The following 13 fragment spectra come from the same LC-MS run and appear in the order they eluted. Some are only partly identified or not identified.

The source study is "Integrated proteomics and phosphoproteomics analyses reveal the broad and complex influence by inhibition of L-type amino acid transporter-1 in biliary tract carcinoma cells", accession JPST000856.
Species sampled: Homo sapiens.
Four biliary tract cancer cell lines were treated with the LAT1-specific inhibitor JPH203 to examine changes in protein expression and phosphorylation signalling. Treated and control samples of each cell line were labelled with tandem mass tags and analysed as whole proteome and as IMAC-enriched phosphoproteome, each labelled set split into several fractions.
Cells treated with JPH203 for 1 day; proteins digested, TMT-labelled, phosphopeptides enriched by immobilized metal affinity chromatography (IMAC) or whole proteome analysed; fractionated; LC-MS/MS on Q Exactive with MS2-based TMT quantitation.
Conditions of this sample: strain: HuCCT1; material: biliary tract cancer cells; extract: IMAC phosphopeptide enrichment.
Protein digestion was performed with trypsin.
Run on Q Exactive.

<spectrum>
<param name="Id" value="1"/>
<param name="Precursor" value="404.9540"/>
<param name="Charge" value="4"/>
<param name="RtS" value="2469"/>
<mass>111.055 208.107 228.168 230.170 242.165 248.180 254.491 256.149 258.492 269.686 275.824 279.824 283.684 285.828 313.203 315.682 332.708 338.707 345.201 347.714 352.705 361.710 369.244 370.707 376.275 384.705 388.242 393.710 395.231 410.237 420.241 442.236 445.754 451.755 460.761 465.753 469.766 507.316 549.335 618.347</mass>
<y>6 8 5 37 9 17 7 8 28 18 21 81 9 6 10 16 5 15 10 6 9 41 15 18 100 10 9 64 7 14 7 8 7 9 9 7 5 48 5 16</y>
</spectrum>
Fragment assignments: 376.275 y1 | 507.316 y2 | 242.165 b2++ | 315.682 b3++ | 618.347 y3-H2O | 393.710 b5-H3PO4++ | 442.236 b6-H3PO4++ | 230.170 intact tag
Interpretation: [TMT6plex]-RPM[Oxidation]SS[Phospho]PEMK[TMT6plex] (likely, 80%); else [TMT6plex]-RPM[Oxidation]S[Phospho]SPEMK[TMT6plex] (long shot, 15%)
Taxon: Homo sapiens

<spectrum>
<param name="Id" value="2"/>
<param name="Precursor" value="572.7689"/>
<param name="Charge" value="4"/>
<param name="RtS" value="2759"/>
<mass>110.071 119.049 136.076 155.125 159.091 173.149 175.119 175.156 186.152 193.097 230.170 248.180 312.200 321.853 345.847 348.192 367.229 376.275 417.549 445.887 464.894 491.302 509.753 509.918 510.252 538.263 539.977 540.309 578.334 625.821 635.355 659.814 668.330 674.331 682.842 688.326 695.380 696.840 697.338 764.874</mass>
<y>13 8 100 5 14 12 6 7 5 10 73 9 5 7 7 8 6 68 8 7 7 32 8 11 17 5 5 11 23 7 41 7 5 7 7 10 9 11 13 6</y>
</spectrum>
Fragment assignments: 376.275 y1 | 491.302 y2 | 578.334 y3 | 635.355 y4 | 367.229 b1 | 695.380 b4 | 348.192 b4++ | 668.330 b10-H3PO4++ | 696.840 b11-H3PO4++ | 110.071 immonium H | 136.076 immonium Y | 159.091 immonium W | 230.170 intact tag | 697.338 b11-H3PO4++ M+1
Interpretation: [TMT6plex]-HGRDS[Phospho]RDGWGGYGSDK[TMT6plex] (near certain, 99%)
Modifications: a TMT 6/10/11-plex tag on the N-terminus, phosphorylation on S5 and a TMT 6/10/11-plex tag on K16
Elemental formula: C88[13C]8H145N28[15N]2O33P
Stretches of unproven order: G2-D4, S5-Y12

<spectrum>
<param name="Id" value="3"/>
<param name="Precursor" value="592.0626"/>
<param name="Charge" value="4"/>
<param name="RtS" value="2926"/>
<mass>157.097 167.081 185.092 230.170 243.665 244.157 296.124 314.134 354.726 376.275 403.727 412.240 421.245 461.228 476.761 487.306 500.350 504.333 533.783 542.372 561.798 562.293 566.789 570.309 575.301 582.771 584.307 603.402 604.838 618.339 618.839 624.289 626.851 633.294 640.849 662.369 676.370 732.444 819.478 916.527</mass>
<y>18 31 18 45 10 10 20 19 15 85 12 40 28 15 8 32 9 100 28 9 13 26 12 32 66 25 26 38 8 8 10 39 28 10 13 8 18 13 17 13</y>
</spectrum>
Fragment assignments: 376.275 y1 | 504.333 y2 | 603.402 y3 | 732.444 y4 | 819.478 y5 | 916.527 y6 | 542.372 b2 | 461.228 b5++ | 582.771 b7++ | 633.294 b8++ | 487.306 y2-NH3 | 244.157 y2-NH3++ | 354.726 b4-H3PO4++ | 412.240 b5-H3PO4++ | 476.761 b6-H3PO4++ | 533.783 b7-H3PO4++ | 584.307 b8-H3PO4++ | 624.289 b8-H2O++ | 640.849 b9-H3PO4++ | 676.370 b10-H3PO4++ | 157.097 PS-CO internal | 167.081 PS-H2O internal | 185.092 PS internal | 296.124 PSE-H2O internal | 314.134 PSE internal | 230.170 intact tag
Interpretation: [TMT6plex]-RRPS[Phospho]DENTIAPSEVQK[TMT6plex] (near certain, 99%)
Modifications: a TMT 6/10/11-plex tag on the N-terminus, phosphorylation on S4 and a TMT 6/10/11-plex tag on K16
Elemental formula: C91[13C]8H168N27[15N]2O35P
Taxon: Homo sapiens
Stretches of unproven order: R1-R2, P3-D5, E6-N7, I9-A10

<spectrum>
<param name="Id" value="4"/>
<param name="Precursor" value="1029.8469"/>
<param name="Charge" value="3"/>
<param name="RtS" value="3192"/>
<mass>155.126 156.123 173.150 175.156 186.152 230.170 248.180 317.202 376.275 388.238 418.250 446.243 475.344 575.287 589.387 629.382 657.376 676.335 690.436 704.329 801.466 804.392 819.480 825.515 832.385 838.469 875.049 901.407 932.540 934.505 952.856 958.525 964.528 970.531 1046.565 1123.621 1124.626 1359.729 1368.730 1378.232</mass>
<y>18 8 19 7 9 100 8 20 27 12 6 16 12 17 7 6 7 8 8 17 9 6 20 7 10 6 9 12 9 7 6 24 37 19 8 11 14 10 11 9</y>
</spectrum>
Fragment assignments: 376.275 y1 | 475.344 y2 | 589.387 y3 | 690.436 y4 | 819.480 y5 | 934.505 y6 | 317.202 b1 | 446.243 b2 | 575.287 b3 | 704.329 b4 | 832.385 b5 | 801.466 y5-H2O | 901.407 b6-H3PO4 | 418.250 a2 | 676.335 a4 | 804.392 a5 | 230.170 intact tag
Interpretation: [TMT6plex]-SEEEQS[Phospho]SS[Phospho]SVK[TMT6plex]K[TMT6plex]DETNVK[TMT6plex] (long shot, 25%); else [TMT6plex]-SEEEQS[Phospho]SSS[Phospho]VK[TMT6plex]K[TMT6plex]DETNVK[TMT6plex] (long shot, 25%); else [TMT6plex]-SEEEQS[Phospho]S[Phospho]SSVK[TMT6plex]K[TMT6plex]DETNVK[TMT6plex] (long shot, 20%); else [TMT6plex]-SEEEQSS[Phospho]S[Phospho]SVK[TMT6plex]K[TMT6plex]DETNVK[TMT6plex] (long shot, 10%)

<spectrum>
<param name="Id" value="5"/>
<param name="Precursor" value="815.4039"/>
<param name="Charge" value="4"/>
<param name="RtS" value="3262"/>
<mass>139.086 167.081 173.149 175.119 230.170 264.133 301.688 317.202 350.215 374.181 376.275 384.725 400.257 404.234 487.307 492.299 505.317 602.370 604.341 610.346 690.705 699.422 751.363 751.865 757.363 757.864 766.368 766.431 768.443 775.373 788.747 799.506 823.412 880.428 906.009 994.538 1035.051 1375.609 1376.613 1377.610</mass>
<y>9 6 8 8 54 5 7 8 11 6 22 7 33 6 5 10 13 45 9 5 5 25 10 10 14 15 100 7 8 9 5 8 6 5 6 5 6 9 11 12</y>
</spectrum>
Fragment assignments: 376.275 y1 | 505.317 y2 | 602.370 y3 | 301.688 y3++ | 699.422 y4 | 350.215 y4++ | 994.538 b4 | 768.443 b7++ | 487.307 y2-H2O | 384.725 y5-H3PO4++ | 799.506 b3-H3PO4 | 400.257 b3-H3PO4++ | 492.299 b5-H3PO4++ | 906.009 b10-H3PO4++ | 1035.051 b12-H3PO4++ | 230.170 intact tag
Interpretation: [TMT6plex]-EK[TMT6plex]T[Phospho]PSPK[TMT6plex]EEDEEPES[Phospho]PPEK[TMT6plex] (likely, 65%); else [TMT6plex]-EK[TMT6plex]TPS[Phospho]PK[TMT6plex]EEDEEPES[Phospho]PPEK[TMT6plex] (long shot, 30%)
Taxon: Homo sapiens

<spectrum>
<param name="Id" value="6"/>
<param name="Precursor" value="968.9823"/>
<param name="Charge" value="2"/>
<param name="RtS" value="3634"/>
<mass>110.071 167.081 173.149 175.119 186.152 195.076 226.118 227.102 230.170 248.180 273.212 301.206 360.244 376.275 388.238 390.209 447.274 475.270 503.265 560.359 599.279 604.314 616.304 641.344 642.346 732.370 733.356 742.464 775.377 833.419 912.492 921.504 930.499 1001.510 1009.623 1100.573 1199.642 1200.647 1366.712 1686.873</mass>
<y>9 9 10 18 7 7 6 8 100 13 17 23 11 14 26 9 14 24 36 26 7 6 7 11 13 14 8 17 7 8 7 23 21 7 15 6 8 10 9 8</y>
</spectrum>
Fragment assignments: 175.119 y1 | 390.209 y3 | 616.304 y5 | 301.206 b1 | 388.238 b2 | 475.270 b3 | 599.279 y5-NH3 | 641.344 b5-H3PO4 | 273.212 a1 | 360.244 a2 | 447.274 a3 | 230.170 intact tag
Interpretation: [TMT6plex]-ASSPS[Phospho]PLTIGTPESQR (likely, 75%); else [TMT6plex]-ASSPSPLTIGT[Phospho]PESQR (long shot, 10%); else [TMT6plex]-ASSPSPLT[Phospho]IGTPESQR (long shot, 5%)
Taxon: Homo sapiens

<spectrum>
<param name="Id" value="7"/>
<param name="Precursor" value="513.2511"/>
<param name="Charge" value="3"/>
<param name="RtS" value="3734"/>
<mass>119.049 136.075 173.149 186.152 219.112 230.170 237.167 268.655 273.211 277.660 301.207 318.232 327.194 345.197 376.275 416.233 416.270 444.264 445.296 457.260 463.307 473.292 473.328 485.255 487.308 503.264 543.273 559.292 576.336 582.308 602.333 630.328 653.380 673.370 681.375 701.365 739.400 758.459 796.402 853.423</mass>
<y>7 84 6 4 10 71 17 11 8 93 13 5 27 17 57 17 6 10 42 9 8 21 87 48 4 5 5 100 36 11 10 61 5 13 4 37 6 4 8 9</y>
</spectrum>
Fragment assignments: 376.275 y1 | 543.273 y2 | 345.197 b1 | 444.264 b2 | 559.292 b3 | 630.328 b4 | 701.365 b5 | 445.296 y2-H3PO4 | 576.336 y3-H3PO4 | 739.400 y4-H3PO4 | 416.270 a2 | 602.333 a4 | 673.370 a5 | 136.075 immonium Y | 230.170 intact tag
Interpretation: [TMT6plex]-DVDAAYMS[Phospho]K[TMT6plex] (near certain, 99%)
Modifications: a TMT 6/10/11-plex tag on the N-terminus, phosphorylation on S8 and a TMT 6/10/11-plex tag on K9
Elemental formula: C58[13C]8H107N12[15N]2O23PS
Taxon: Homo sapiens
Stretches of unproven order: Y6-M7

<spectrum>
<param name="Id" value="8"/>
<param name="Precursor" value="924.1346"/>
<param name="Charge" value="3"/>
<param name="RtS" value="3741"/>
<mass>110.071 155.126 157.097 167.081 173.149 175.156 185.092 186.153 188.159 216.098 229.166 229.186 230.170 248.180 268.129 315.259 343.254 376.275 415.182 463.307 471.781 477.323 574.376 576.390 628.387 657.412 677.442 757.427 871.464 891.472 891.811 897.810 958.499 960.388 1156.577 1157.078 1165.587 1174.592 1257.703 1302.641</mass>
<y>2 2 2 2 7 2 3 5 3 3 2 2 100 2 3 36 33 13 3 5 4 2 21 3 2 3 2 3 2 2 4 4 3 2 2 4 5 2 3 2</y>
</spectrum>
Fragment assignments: 376.275 y1 | 477.323 y2 | 574.376 y3 | 343.254 b1 | 628.387 b4 | 757.427 b5 | 871.464 b6 | 958.499 b7 | 1302.641 b10 | 657.412 y4-H3PO4 | 471.781 y6-H3PO4++ | 1257.703 y9-H3PO4 | 1165.587 y19-H3PO4++ | 1156.577 b9-NH3 | 315.259 a1 | 891.472 parent-H3PO4+++ | 157.097 PS-CO internal | 167.081 PS-H2O internal | 185.092 PS internal | 216.098 SQ internal | 415.182 PSTE internal | 230.170 intact tag | 891.811 parent-H3PO4+++ M+1
Interpretation: [TMT6plex]-IPSTENSSQEISVEERT[Phospho]PTK[TMT6plex] (very likely, 95%)
Modifications: a TMT 6/10/11-plex tag on the N-terminus, phosphorylation on T17 and a TMT 6/10/11-plex tag on K20
Elemental formula: C108[13C]8H195N28[15N]2O45P
Taxon: Homo sapiens
Stretches of unproven order: P2-T4, S8-E10, I11-T17

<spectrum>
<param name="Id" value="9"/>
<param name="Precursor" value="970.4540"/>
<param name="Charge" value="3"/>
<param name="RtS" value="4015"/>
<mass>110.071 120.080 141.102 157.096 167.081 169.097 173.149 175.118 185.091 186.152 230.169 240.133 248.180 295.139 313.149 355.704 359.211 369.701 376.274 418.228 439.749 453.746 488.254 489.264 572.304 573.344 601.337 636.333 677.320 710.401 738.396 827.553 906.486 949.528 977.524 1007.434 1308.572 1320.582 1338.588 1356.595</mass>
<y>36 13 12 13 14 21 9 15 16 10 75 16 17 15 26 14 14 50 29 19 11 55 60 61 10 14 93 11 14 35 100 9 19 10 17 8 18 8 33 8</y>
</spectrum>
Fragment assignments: 175.118 y1 | 677.320 y7 | 1356.595 y14 | 359.211 b1 | 488.254 b2 | 601.337 b3 | 738.396 b4 | 369.701 b4++ | 418.228 b5++ | 906.486 b6 | 453.746 b6++ | 977.524 b7 | 489.264 b7++ | 1007.434 y11-H2O | 1338.588 y14-H2O | 572.304 b9-H3PO4++ | 636.333 b10-H3PO4++ | 573.344 a3 | 710.401 a4 | 949.528 a7 | 141.102 PA-CO internal | 157.096 PS-CO internal | 167.081 PS-H2O internal | 169.097 PA internal | 185.091 PS internal | 240.133 PAA internal | 110.071 immonium H | 120.080 immonium F | 230.169 intact tag
Interpretation: [TMT6plex]-EELHPAAPS[Phospho]QLAPSFSSSSSSSSGPR (likely, 70%); else [TMT6plex]-EELHPAAPSQLAPSFSSSS[Phospho]SSSSGPR (long shot, 5%)

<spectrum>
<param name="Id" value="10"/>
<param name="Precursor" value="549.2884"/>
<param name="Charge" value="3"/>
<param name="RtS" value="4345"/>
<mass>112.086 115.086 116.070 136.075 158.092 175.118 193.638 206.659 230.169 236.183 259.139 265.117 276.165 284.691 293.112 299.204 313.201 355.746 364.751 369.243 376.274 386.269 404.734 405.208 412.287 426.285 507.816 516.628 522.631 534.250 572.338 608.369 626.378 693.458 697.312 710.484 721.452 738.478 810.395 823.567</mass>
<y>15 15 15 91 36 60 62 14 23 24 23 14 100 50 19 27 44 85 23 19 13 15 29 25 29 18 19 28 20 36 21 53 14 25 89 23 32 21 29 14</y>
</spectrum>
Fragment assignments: 175.118 y1 | 276.165 y2 | 405.208 y3 | 534.250 y4 | 697.312 y5 | 810.395 y6 | 386.269 b1 | 193.638 b1++ | 158.092 y1-NH3 | 259.139 y2-NH3 | 284.691 b3-H3PO4++ | 313.201 b4-H3PO4++ | 738.478 b5-H3PO4 | 426.285 b6-H3PO4++ | 507.816 b7-H3PO4++ | 572.338 b8-H3PO4++ | 516.628 parent-H3PO4+++ | 265.117 YE-CO internal | 293.112 YE internal | 112.086 immonium R-NH3 | 136.075 immonium Y | 230.169 intact tag
Interpretation: [TMT6plex]-RIS[Phospho]GLIYEETR (near certain, 99%)
Modifications: a TMT 6/10/11-plex tag on the N-terminus and phosphorylation on S3
Elemental formula: C66[13C]4H118N18[15N]O24P
Taxon: Homo sapiens
Stretches of unproven order: I2-L5

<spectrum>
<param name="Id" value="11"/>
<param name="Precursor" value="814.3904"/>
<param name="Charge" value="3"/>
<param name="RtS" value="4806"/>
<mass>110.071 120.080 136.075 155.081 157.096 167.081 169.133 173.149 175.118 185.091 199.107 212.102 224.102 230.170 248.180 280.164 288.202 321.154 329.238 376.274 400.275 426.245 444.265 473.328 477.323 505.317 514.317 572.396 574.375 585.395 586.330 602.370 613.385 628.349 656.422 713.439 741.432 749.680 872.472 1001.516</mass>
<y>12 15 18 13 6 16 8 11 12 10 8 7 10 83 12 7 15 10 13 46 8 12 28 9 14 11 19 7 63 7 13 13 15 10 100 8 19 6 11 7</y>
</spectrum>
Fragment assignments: 376.274 y1 | 477.323 y2 | 574.375 y3 | 329.238 b1 | 444.265 b2 | 628.349 b4 | 741.432 b5 | 872.472 b6 | 1001.516 b7 | 713.439 a5 | 230.170 intact tag
Interpretation: [TMT6plex]-VDPSLMEDS[Phospho]DDGPSLPTK[TMT6plex] (toss-up, 50%); else [TMT6plex]-VDPSLMEDSDDGPS[Phospho]LPTK[TMT6plex] (toss-up, 50%)
Taxon: Homo sapiens

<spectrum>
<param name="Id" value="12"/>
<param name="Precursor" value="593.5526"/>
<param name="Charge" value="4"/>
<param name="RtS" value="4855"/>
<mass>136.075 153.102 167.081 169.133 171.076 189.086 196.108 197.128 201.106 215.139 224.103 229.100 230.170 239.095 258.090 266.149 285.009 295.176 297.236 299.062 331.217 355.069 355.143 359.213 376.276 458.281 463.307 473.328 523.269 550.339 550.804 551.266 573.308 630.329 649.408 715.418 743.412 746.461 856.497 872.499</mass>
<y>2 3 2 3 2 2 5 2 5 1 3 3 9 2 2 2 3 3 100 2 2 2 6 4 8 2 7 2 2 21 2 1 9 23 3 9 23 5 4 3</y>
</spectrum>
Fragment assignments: 376.276 y1 | 463.307 y2 | 550.339 y3 | 649.408 y4 | 746.461 y5 | 551.266 y8++ | 359.213 b1 | 458.281 b2 | 573.308 b3 | 630.329 b4 | 743.412 b5 | 856.497 b6 | 872.499 y7-H3PO4 | 550.804 y9-H3PO4++ | 331.217 a1 | 715.418 a5 | 230.170 intact tag
Interpretation: [TMT6plex]-EVDGLLTSEPMGS[Phospho]PVSSK[TMT6plex] (very likely, 95%)
Modifications: a TMT 6/10/11-plex tag on the N-terminus, phosphorylation on S13 and a TMT 6/10/11-plex tag on K18
Elemental formula: C93[13C]8H170N21[15N]2O37PS
Taxon: Homo sapiens
Stretches of unproven order: T7-P10, M11-S13

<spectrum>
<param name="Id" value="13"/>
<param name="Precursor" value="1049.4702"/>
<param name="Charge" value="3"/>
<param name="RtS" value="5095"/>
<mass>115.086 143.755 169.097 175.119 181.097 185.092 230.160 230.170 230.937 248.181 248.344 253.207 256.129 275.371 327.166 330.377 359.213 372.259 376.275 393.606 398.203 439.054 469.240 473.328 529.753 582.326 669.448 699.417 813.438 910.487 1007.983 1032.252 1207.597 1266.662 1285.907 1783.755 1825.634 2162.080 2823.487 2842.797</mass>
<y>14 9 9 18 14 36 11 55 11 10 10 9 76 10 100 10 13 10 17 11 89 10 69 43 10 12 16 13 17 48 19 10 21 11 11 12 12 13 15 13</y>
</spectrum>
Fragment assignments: 175.119 y1 | 813.438 y8 | 910.487 y9 | 185.092 b2 | 256.129 b3 | 327.166 b4 | 398.203 b5 | 469.240 b6 | 582.326 b7 | 1207.597 y14-H3PO4 | 169.097 PA internal
Interpretation: [Acetyl]-AAAAAALSGAGT[Phospho]PPAGGGAGGGGAGGGGS[Phospho]PPGGWAVAR (likely, 70%); else [Acetyl]-AAAAAALS[Phospho]GAGTPPAGGGAGGGGAGGGGS[Phospho]PPGGWAVAR (long shot, 15%)
Taxon: Homo sapiens